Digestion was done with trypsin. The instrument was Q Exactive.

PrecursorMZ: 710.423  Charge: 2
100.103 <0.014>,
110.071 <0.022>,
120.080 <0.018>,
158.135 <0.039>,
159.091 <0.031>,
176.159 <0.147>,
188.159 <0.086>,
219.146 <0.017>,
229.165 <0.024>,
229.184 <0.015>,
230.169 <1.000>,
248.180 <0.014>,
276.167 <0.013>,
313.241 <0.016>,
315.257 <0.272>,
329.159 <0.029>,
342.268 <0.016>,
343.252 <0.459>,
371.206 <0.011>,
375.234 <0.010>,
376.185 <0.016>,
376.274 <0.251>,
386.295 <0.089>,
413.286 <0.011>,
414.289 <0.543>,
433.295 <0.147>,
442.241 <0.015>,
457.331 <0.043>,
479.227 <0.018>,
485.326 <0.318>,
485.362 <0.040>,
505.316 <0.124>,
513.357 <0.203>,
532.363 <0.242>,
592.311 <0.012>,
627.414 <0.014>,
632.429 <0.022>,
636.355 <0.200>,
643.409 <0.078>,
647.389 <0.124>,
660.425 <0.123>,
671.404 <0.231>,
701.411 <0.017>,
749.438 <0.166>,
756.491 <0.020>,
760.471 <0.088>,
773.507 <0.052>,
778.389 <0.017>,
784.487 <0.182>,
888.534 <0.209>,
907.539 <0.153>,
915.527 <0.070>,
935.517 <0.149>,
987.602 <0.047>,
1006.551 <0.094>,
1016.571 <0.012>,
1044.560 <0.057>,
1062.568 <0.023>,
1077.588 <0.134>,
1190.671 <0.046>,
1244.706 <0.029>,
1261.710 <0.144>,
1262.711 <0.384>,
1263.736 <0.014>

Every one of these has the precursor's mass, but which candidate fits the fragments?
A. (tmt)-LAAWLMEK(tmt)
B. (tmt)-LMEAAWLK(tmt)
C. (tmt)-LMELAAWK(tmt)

Answer: A
Matched ions (b and y): 14 for A, 4 for B and 4 for C.

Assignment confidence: confident
Peak annotations: imm. W = 159.091; intact tag = 230.169; a1 = 315.257; internal AAW = 329.159; b1 = 343.252; internal AWL = 371.206; y1 = 376.274; a2 = 386.295; b2 = 414.289; internal AAWL = 442.241; a3 = 457.331; b3 = 485.326; y2 = 505.316; y3 = 636.355; a4 = 643.409; b4 = 671.404; precursor-H2O^2 = 701.411; y4 = 749.438; a5 = 756.491; b5 = 784.487; b6 = 915.527; y5 = 935.517; y6 = 1006.551; a7 = 1016.571; b7 = 1044.560; y7 = 1077.588